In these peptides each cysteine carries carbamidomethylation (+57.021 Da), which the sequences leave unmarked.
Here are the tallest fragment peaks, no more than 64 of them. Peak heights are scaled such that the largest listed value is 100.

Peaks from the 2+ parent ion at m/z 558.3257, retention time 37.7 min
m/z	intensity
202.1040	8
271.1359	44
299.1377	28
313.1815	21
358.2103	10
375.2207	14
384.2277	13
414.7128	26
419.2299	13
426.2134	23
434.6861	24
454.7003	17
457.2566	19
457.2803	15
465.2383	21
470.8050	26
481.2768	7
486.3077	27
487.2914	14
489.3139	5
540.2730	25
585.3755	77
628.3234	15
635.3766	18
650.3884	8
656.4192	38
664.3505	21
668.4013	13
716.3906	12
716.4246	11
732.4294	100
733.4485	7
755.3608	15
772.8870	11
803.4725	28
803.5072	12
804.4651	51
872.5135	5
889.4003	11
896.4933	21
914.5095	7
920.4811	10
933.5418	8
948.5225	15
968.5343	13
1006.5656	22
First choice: LAQAPFLKVE
Conf.: 0.65
Observed mass: 1114.637 Da
Marked peaks: 313.1815 b3 | 358.2103 y6-NH3²⁺ | 375.2207 y3 | 384.2277 b4 | 457.2566 y8-H2O²⁺ | 481.2768 b5 | 486.3077 int PFLK | 585.3755 int PFLKV | 635.3766 y5 | 732.4294 y6 | 803.4725 y7 | 914.5095 y8-NH3

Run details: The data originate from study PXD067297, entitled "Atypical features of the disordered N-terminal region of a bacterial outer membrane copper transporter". Taxon: Caulobacter vibrioides NA1000. Caulobacter vibrioides strains with mutated or truncated PcoB (outer membrane copper transporter) and PcoA were compared by proteomics of periplasmic/outer membrane fractions. The study asks how the PcoB N-terminal domain affects PcoA and PcoB abundance and stability. Cleaved with trypsin. The instrument in this experiment was timsTOF Pro.